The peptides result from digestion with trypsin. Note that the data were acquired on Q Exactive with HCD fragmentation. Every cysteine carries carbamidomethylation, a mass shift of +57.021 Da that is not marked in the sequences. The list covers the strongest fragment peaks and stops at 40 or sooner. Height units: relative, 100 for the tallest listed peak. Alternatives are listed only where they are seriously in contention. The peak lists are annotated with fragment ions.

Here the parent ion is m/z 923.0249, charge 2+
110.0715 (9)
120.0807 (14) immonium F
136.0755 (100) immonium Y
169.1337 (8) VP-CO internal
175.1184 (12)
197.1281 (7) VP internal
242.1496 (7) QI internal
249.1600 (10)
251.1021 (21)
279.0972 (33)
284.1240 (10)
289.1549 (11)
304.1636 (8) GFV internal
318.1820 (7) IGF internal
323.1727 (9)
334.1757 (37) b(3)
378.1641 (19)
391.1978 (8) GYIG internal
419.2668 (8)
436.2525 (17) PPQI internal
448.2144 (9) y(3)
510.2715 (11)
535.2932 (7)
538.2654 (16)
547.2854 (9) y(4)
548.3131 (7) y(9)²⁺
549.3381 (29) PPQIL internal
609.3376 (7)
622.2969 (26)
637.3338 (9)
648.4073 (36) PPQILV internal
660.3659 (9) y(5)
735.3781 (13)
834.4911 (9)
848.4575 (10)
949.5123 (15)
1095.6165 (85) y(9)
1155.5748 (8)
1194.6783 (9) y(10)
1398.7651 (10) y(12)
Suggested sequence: IGYIGFVPPQILVWDK [0.90]
Chemical formula: C92H137N19O21; Theoretical neutral mass: 1844.0236 Da; Matched intensity: 61%; Backbone bonds with an ion: 7 of 15; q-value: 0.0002